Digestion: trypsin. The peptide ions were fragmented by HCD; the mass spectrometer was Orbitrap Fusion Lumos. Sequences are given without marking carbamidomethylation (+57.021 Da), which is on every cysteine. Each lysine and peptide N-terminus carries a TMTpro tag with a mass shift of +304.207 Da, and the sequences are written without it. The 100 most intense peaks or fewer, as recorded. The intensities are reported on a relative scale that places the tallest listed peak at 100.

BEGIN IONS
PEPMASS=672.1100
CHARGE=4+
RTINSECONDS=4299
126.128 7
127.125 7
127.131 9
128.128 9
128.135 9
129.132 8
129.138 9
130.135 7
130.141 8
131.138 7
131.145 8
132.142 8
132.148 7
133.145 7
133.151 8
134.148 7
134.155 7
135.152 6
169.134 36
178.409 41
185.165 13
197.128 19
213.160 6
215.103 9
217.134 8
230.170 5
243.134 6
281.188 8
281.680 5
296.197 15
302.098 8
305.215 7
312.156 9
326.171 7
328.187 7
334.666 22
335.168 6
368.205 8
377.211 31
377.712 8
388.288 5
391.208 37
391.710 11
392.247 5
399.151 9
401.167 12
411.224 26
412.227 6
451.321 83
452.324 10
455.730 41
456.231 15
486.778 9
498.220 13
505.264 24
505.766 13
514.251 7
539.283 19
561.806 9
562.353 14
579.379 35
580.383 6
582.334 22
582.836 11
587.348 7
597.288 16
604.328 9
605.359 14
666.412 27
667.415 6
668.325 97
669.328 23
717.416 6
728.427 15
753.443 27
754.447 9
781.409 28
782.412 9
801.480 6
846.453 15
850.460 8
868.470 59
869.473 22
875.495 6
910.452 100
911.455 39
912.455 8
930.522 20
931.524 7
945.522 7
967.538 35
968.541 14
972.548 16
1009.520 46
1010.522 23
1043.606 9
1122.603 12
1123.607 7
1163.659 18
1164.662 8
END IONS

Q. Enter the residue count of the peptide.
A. The peptide has 19 residues.

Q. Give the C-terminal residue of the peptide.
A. The residue is lysine (K).

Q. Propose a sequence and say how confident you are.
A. SM(ox)EIEVLVDADPVVDSSQK, 0.99

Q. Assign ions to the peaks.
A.
- 126.128: tag reporter
- 127.125: tag reporter
- 127.131: tag reporter
- 128.128: tag reporter
- 128.135: tag reporter
- 129.132: tag reporter
- 129.138: tag reporter
- 130.135: tag reporter
- 130.141: tag reporter
- 131.138: tag reporter
- 131.145: tag reporter
- 132.142: tag reporter
- 132.148: tag reporter
- 133.145: tag reporter
- 133.151: tag reporter
- 134.148: tag reporter
- 134.155: tag reporter
- 135.152: tag reporter
- 169.134: int. PV-28
- 185.165: int. VL-28
- 197.128: int. PV
- 213.160: int. VL
- 215.103: int. VD
- 243.134: int. EI
- 281.680: y2-17^2
- 296.197: int. PVV
- 302.098: int. DAD
- 305.215: tag ion
- 312.156: int. DPV
- 328.187: int. LVD
- 392.247: b1
- 399.151: int. DADP
- 401.167: int. VDAD
- 411.224: int. DPVV
- 412.227: int. DPVV iso1
- 451.321: y1
- 452.324: y1 iso1
- 539.283: b2
- 562.353: y2-17
- 579.379: y2
- 580.383: y2 iso1
- 582.334: y8^2
- 582.836: y8^2 iso1
- 604.328: b3-64
- 666.412: y3
- 667.415: y3 iso1
- 668.325: b3
- 669.328: b3 iso1
- 717.416: b4-64
- 753.443: y4
- 754.447: y4 iso1
- 781.409: b4
- 782.412: b4 iso1
- 846.453: b5-64
- 850.460: y5-18
- 868.470: y5
- 869.473: y5 iso1
- 910.452: b5
- 911.455: b5 iso1
- 912.455: b5 iso2
- 945.522: b6-64
- 967.538: y6
- 968.541: y6 iso1
- 1009.520: b6
- 1010.522: b6 iso1
- 1122.603: b7
- 1123.607: b7 iso1
- 1163.659: y8
- 1164.662: y8 iso1

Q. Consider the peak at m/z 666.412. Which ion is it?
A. Assignment for m/z 666.412: y3, i.e. the last 3 residues (SQK), charge 1+.

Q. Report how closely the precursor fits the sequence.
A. Using the theoretical m/z of 672.1092, one obtains an error of +1.2 ppm.